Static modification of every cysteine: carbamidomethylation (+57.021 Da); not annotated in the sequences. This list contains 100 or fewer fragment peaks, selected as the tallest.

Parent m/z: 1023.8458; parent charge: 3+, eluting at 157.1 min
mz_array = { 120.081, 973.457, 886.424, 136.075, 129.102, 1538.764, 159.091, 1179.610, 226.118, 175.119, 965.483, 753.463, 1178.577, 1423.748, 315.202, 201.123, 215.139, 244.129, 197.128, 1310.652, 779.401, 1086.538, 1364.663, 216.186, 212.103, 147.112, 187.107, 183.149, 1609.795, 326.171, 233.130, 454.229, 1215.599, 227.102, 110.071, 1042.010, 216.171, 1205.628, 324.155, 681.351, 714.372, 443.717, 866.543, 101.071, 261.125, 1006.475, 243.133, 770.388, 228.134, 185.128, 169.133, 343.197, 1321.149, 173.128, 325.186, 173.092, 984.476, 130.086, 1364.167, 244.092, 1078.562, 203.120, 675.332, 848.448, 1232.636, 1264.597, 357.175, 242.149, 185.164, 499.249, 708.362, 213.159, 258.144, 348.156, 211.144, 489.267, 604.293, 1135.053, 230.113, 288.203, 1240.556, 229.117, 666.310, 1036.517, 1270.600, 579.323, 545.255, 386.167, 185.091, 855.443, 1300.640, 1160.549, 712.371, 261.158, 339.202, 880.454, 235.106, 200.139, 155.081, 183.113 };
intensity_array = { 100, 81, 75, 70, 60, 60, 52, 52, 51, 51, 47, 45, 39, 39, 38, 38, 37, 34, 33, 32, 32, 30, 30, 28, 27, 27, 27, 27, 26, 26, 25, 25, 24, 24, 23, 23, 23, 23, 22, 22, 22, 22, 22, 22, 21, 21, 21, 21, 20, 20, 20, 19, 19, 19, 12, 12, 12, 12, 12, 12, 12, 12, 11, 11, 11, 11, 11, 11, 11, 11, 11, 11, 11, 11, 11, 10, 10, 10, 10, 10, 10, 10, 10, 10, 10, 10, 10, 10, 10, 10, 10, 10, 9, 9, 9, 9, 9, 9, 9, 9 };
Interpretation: VSGVSGNLSSVGSDTLAN[+0.9840]LMTLWAEEFKR 0.99
Elemental formula: C133H213N35O46S; Theoretical neutral mass: 3068.5125 Da; Error: +1.0 ppm; Cleavages seen: 17 of 28; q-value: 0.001; Order not fixed by the main ion series: V1-S2, S5-L8, S10-V11, G12-L16, E26-K28
Marked peaks:
Imm-F 120.08
Imm-W 159.09
y1 175.12
b2 187.11
b3-H2O 226.12
b3 244.13
a4 315.20
b4-H2O 325.19
b4 343.20
y4 579.32
y5 708.36
y11^2 712.37
b8 714.37
y6 779.40
y7 965.48
y18^2 1042.01
y8 1078.56
y20^2 1135.05
y21^2 1178.58
y9 1179.61
y10 1310.65
y25^2 1364.17
y25^2 isotope 1364.66
y11 1423.75
y12 1538.76
y13 1609.80

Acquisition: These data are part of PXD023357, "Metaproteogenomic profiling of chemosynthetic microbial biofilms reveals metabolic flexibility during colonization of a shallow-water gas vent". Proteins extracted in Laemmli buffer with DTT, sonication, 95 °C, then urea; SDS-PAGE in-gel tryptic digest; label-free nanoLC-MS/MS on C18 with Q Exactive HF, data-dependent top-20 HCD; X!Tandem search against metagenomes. The proteins were cleaved with trypsin.